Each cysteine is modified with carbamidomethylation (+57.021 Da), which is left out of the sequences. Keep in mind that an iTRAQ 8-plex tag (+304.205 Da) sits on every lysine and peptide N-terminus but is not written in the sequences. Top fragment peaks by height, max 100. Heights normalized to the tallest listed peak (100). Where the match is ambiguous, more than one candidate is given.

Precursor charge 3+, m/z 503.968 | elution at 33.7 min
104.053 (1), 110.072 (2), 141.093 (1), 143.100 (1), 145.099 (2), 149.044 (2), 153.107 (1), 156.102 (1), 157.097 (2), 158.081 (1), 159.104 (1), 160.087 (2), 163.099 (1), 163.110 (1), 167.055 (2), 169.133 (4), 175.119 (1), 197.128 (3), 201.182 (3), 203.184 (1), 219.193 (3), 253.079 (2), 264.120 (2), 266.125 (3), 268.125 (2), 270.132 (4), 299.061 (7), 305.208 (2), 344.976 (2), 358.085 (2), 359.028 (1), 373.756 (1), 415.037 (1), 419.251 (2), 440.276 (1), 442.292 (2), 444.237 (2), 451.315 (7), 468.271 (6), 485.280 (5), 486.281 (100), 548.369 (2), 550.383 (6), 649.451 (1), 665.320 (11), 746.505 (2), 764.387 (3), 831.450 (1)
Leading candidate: NMDVPVVK
Confidence in the match: 99%
Modified residues: only the fixed ones
Formula: C53[13C]14H116N16[15N]2O18S
Share of listed intensity explained: 16%
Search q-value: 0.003
Protein: Eukaryotic translation initiation factor 5A (C7M84_016357, M9WSX9)
Position in protein: 80-87
Species: Penaeus vannamei
Cleavage: one end was not made by the enzyme
Residues whose order the peaks leave open: M2-D3
Annotated peaks:
- Imm-M, 104.053
- y4^2, 373.756
- b1, 419.251
- y1, 451.315
- y2, 550.383
- y3, 649.451
- b3, 665.320
- y4, 746.505
- b4, 764.387

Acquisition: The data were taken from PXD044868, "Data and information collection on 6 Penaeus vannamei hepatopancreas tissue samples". Organism(s): Penaeus vannamei. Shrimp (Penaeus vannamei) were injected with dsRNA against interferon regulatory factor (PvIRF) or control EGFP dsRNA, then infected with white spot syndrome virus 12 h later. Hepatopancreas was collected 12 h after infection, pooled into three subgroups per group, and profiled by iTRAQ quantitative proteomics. Conditions of this sample: material: hepatopancreas; treatment: white spot syndrome virus infection; time: 12 h post infection. The digesting enzyme was trypsin. Mass spectrometer: Q Exactive HF.